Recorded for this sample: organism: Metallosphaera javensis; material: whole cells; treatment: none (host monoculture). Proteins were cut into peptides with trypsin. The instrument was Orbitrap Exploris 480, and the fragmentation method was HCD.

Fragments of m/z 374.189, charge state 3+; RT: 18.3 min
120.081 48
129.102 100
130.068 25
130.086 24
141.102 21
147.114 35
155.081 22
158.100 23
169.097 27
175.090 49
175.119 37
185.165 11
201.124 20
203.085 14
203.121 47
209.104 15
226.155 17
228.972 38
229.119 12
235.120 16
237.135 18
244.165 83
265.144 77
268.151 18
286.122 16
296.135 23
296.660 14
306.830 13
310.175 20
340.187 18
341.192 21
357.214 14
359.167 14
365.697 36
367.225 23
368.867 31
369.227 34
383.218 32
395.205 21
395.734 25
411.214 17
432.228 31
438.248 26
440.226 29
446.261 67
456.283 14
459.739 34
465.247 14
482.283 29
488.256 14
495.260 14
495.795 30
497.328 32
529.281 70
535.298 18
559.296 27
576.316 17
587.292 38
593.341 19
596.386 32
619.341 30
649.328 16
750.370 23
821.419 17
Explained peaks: a2+ at 175.090 | y1+ at 175.119 | b2+ at 203.085 | y8+++ at 306.830 | y5++ at 310.175 | y3+ at 383.218 | y7++ at 411.214 | y8++ at 459.739 | y4+ at 482.283 | y9++ at 495.260 | y5+ at 619.341 | y7+ at 821.419
Rank 1: MAPAMHVAHR (very strong, 99%)
Mods: none
Elemental formula: C47H77N17O11S2
Matched intensity: 17%
Bonds covered: 7 of 9
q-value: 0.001
Measured neutral mass: 1119.545 Da
Specificity: one end was not made by the enzyme